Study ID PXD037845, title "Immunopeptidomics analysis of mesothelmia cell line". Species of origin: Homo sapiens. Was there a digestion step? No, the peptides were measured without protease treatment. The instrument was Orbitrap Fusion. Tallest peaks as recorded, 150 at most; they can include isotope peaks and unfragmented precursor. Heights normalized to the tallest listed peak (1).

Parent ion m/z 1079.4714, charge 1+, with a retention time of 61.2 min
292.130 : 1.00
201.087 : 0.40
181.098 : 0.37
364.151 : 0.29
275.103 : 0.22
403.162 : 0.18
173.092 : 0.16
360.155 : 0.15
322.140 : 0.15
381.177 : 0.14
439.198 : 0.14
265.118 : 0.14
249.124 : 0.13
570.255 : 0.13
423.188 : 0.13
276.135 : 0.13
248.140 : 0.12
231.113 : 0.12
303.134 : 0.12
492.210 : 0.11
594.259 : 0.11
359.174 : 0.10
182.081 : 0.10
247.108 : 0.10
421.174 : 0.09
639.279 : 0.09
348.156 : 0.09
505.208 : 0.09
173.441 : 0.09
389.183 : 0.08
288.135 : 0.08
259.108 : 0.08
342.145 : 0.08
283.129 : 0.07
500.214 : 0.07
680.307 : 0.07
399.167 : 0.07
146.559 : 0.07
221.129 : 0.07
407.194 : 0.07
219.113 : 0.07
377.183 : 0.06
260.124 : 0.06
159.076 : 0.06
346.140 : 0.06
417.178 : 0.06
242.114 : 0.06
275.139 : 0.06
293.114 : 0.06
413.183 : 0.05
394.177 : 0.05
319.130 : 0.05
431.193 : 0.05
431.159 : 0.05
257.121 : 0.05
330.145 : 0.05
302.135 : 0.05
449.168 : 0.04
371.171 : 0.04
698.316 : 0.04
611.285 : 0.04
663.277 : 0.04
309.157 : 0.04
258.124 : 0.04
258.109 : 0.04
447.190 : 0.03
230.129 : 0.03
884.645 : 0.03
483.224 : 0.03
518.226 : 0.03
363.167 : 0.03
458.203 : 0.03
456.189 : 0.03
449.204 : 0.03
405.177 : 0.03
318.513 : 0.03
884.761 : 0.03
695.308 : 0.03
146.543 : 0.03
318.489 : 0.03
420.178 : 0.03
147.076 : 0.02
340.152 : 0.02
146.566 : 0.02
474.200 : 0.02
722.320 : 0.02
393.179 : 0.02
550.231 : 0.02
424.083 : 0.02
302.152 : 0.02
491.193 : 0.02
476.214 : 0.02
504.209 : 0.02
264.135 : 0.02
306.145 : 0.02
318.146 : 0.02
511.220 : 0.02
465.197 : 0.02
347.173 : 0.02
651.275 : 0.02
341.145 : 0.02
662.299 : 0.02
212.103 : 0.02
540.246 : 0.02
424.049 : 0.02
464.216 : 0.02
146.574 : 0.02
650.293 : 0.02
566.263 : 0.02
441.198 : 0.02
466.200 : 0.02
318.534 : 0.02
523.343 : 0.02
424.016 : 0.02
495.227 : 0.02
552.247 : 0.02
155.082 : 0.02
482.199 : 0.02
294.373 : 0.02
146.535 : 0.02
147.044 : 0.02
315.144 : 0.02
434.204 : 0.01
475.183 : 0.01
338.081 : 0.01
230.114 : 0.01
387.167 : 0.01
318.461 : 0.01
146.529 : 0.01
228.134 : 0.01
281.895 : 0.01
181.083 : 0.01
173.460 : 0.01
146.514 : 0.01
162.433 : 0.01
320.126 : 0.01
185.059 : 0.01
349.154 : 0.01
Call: AEYQFTGTY, 99%
Modified residues: none
Formula: C50H66N10O17
Monoisotopic mass: 1078.4607 Da
Precursor mass error: +3.1 ppm
Bonds covered: 7 of 8
From protein: Anaphase-promoting complex subunit 4 (ANAPC4, Q9UJX5)
Position in protein: 681-689
Matched peaks: a2+ 173.092, y1+ 182.081, b2+ 201.087, y2-H2O+ 265.118, y2+ 283.129, y3-H2O+ 322.140, y3+ 340.152, b3+ 364.151, y4-H2O+ 423.188, y4+ 441.198, a4+ 464.216, b4-H2O+ 474.200, b4-NH3+ 475.183, b4+ 492.210, y5-H2O+ 570.255, a5+ 611.285, b5+ 639.279, y6-H2O+ 698.316, b6-H2O+ 722.320